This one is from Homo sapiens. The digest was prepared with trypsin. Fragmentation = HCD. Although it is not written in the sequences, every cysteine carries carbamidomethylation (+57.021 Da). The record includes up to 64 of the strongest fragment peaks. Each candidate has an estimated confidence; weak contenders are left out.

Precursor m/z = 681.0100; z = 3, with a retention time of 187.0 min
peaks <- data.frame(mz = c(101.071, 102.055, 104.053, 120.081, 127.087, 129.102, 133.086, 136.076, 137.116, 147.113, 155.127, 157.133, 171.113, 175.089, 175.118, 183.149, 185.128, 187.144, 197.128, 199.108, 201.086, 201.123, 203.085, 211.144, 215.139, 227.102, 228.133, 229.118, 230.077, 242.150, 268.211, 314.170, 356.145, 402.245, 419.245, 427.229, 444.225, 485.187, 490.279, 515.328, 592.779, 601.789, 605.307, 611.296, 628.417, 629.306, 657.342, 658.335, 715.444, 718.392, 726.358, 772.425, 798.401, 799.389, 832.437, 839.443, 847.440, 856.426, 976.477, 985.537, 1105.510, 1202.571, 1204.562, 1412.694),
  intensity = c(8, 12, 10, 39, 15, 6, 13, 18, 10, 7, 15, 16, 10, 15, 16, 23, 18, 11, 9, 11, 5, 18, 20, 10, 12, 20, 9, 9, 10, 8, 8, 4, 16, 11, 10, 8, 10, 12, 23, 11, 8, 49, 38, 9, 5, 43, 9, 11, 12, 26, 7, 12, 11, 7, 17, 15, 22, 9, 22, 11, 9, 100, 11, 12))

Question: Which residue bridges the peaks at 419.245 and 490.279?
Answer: The observed gap, 71.034, agrees with the residue mass of alanine (A), 71.037.

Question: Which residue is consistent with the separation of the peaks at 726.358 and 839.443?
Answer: Gap 113.085: leucine or isoleucine (L/I), residue mass 113.084.

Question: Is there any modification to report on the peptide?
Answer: Yes. On the peptide: deamidation on Q11.

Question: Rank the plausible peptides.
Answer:
* AMAGLGQPLPQ(+0.98)EELDAMIR	99%

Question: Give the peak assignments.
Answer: y1 = 175.12, y3 = 419.25, y4 = 490.28, y5 = 605.31, y6 = 718.39, y7 = 847.44, y8 = 976.48, y9 = 1105.51, y10 = 1202.57, y10²⁺ = 601.79, y11²⁺ = 658.34, y12 = 1412.69, y14²⁺ = 799.39, b2 = 203.09, b5 = 444.23, b7 = 629.31, b8 = 726.36, b9 = 839.44, y10-H2O²⁺ = 592.78, b7-H2O = 611.30, a2 = 175.09, internal GL = 171.11, internal PL-CO = 183.15, internal PQ(+0.98)-CO = 199.11, internal LD-CO = 201.12, internal PL = 211.14, internal PQ(+0.98) = 227.10, internal GLG = 228.13, internal LD = 229.12, internal AGL = 242.15, internal PQ(+0.98)E = 356.15, internal PQ(+0.98)EE = 485.19, Q immonium = 101.07, E immonium = 102.06, M immonium = 104.05

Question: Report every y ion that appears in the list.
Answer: y1, y3, y4, y5, y6, y7, y8, y9, y10, y11, y12 and y14.

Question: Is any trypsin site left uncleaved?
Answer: None.

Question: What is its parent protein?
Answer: Calmodulin-like protein 5 (CALML5, Q9NZT1), residues 106 to 124.

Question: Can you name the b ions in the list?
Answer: b2, b5, b7, b8 and b9.